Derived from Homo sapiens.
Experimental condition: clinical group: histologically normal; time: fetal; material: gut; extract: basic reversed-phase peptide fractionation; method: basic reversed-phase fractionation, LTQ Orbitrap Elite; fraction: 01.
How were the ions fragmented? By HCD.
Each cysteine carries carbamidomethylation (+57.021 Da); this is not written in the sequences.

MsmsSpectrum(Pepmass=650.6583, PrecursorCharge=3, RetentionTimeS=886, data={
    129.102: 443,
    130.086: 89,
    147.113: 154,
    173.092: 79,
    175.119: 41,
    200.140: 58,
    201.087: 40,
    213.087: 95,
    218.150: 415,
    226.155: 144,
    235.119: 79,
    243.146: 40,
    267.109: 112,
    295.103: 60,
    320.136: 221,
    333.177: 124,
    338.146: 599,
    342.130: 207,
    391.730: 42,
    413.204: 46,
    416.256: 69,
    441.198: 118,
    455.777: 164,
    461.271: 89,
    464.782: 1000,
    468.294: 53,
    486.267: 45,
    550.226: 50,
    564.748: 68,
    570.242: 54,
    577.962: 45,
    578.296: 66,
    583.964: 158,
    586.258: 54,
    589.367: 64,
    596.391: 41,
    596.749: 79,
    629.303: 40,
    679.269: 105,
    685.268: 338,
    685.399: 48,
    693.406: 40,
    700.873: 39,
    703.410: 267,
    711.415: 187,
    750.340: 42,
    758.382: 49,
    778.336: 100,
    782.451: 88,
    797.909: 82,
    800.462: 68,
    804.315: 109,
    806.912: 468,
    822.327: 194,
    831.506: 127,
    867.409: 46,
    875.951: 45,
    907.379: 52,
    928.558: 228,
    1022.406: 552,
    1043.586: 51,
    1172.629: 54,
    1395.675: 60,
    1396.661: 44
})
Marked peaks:
- y1 +K, 147.113
- y2 +A, 218.150
- y3 +D, 333.177
- y4 +K, 461.271
- y5 +K, 589.367
- y6 +N, 703.410
- y7 +K, 831.506
- y7++, 416.256
- y8 +P, 928.558
- y8++, 464.782
- y9 +D, 1043.586
- y10 +E, 1172.629
- y12++ +EV, 700.873
- y13++ +D, 758.382
- y14++ +P, 806.912
- y15+++ +H, 583.964
- b2 +AE, 201.087
- b3 +H, 338.146
- b5 +PD, 550.226
- b6 +E, 679.269
- b7 +V, 778.336
- b8 +E, 907.379
- b9 +D, 1022.406
- y1-H2O, 129.102
- y1-NH3, 130.086
- y2-H2O, 200.140
- y6-H2O, 685.399
- y8-H2O++, 455.777
- y14-H2O++, 797.909
- b3-H2O, 320.136
- a2, 173.092
- a7, 750.340
- int(PD), 213.087
- int(PK), 226.155
- int(HP), 235.119
- int(KN), 243.146
- int(EH), 267.109
- int(PDE), 342.130
- int(PDEV), 441.198
- int(PKNK), 468.294
- int(NKKD), 486.267
- int(PDEVE), 570.242
- int(PKNKK), 596.391
- int(PDEVED), 685.268
- int(PKNKKD), 711.415
Shortlist:
  AEHPDEVEDPKNKKDAK	firm
Elemental formula: C82H132N24O31; Calculated monoisotopic mass: 1948.9490 Da; Mass error: +2.1 ppm; Matched intensity: 86%; From protein: Small acidic protein (SMAP, O00193); Protein positions: 154-170; Protein's organism: Homo sapiens; Neutral mass: 1948.953 Da